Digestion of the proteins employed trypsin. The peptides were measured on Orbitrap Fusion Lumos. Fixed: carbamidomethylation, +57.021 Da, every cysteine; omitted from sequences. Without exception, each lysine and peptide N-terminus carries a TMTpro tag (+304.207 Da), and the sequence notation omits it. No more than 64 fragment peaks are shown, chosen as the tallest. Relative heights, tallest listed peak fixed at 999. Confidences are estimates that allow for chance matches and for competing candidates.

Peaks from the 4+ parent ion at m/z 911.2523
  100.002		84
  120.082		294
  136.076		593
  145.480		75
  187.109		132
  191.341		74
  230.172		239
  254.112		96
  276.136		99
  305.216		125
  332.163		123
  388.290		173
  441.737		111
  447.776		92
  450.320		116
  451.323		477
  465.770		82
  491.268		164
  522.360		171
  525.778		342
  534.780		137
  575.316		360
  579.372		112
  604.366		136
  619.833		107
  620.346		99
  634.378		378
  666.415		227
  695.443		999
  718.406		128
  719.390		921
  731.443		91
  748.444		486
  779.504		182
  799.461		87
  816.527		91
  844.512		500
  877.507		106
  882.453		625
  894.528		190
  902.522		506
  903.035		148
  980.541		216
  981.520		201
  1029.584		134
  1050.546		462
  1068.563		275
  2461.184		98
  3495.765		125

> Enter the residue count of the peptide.
A total of 25 residues.

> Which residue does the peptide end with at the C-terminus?
Lysine (K)

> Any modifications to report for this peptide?
Modifications to report: none.

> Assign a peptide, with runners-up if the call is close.
1) VAEDYVSVAAFQVMTEDKGVDLSQK - very strong, 99%

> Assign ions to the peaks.
451.323 → y1
579.372 → y2
666.415 → y3
779.504 → y4
894.528 → y5
799.461 → y9++
1029.584 → y13++
604.366 → b3
719.390 → b4
882.453 → b5
981.520 → b6
1068.563 → b7
877.507 → y5-NH3
1050.546 → b7-H2O
187.109 → VS internal
276.136 → FQ internal
120.082 → Imm-F
136.076 → Imm-Y
305.216 → intact tag